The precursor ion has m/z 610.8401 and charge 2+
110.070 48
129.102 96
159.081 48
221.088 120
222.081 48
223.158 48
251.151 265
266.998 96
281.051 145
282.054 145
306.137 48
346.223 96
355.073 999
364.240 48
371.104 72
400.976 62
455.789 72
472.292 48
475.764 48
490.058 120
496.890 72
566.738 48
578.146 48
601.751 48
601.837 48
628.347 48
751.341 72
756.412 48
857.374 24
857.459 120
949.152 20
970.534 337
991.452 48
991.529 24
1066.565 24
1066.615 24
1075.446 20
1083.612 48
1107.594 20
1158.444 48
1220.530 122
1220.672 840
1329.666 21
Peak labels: [(110.07, "imm(H)"), (223.16, "a2"), (251.15, "b2"), (346.22, "b3-18"), (364.24, "b3"), (601.84, "precursor-18(2+)"), (628.35, "y5"), (756.41, "y6"), (857.46, "y7"), (970.53, "y8"), (1066.62, "y9-17"), (1083.61, "y9")]
Peptide: HLITQPEVQR
Assignment confidence: 0.99
Alternatives: none close
Molecular formula: C53H89N17O16 | Calculated mass: 1219.6673 Da | Share of listed intensity explained: 24% | Bond coverage: 5 of 9 | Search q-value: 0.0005 | Neutral mass: 1219.666 Da

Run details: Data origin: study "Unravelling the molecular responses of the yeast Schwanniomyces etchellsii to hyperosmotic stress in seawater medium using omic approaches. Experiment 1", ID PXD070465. Experimental condition: organism: Schwanniomyces etchellsii; strain: CECT 11406; material: yeast cells. enzyme=trypsin. Analysis was carried out on TripleTOF 6600+.